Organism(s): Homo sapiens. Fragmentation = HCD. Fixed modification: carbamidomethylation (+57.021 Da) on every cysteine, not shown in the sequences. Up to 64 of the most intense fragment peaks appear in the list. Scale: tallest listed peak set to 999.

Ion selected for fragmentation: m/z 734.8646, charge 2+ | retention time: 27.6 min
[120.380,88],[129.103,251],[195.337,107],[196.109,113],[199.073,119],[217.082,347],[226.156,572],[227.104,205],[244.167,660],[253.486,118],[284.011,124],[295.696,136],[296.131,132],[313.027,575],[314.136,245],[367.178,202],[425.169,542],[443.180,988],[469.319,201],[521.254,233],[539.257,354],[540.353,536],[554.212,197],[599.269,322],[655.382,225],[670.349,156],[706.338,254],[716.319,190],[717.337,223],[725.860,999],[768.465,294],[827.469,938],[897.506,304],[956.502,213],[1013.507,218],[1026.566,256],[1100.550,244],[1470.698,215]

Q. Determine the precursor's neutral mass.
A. A neutral mass of 1467.715 Da follows from (m/z − 1.00728) × 2.

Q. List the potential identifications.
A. EPSEEEIDAPKPK (99%)

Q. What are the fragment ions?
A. y2 = 244.167, y4 = 469.319, y5 = 540.353, y6 = 655.382, y7 = 768.465, y8 = 897.506, y12++ = 670.349, b2 = 227.104, b3 = 314.136, b4 = 443.180, y1-H2O = 129.103, y2-H2O = 226.156, b4-H2O = 425.169, b5-H2O = 554.212, precursor-H2O++ = 725.860, SE-H2O internal = 199.073, SE internal = 217.082